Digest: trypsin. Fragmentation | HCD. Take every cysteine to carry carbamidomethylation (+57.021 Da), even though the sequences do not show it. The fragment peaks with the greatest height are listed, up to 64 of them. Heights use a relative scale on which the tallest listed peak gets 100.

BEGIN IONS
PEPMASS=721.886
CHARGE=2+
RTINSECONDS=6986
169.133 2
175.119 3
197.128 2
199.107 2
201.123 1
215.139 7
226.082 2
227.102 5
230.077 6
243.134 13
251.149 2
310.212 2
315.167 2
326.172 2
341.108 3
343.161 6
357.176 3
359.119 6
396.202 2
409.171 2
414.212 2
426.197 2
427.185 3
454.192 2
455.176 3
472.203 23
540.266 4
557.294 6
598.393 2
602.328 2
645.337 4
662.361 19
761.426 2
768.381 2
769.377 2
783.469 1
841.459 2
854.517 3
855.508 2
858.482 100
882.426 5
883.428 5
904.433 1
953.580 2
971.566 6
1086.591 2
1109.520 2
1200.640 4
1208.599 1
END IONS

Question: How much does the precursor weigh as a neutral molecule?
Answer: Neutral mass = 2 × (m/z − 1.00728) = 1441.757 Da.

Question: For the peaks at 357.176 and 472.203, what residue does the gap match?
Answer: The distance between the peaks is 115.027, which fits the residue mass of aspartate (D), 115.027.

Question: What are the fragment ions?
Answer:
175.119: y_1+ +R
662.361: y_6+
761.426: y_7+ +V
858.482: y_8+ +P
971.566: y_9+ +I
1086.591: y_10+ +D
1200.640: y_11+ +N
243.134: b_2+ +LE
357.176: b_3+ +N
472.203: b_4+ +D
645.337: y_6-NH3+
841.459: y_8-NH3+
454.192: b_4-H2O+
455.176: b_4-NH3+
215.139: a_2+
169.133: int(PV-CO)
197.128: int(PV)
230.077: int(ND)
310.212: int(IPV)
326.172: int(DIP)
341.108: int(END-H2O)
343.161: int(NDI)
359.119: int(END)

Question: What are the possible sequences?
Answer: LENDIPVPGSVFR, firm, 99%
Apparently also in the isolation window: HLYPWANPEVVAANPVIAAK/3 at m/z 720.73, with b_2+ 251.149, b_3+ 414.212, y_6+ 598.393, b_6+ 768.381, y_8+ 783.469, b_7+ 882.426, y_10+ 953.580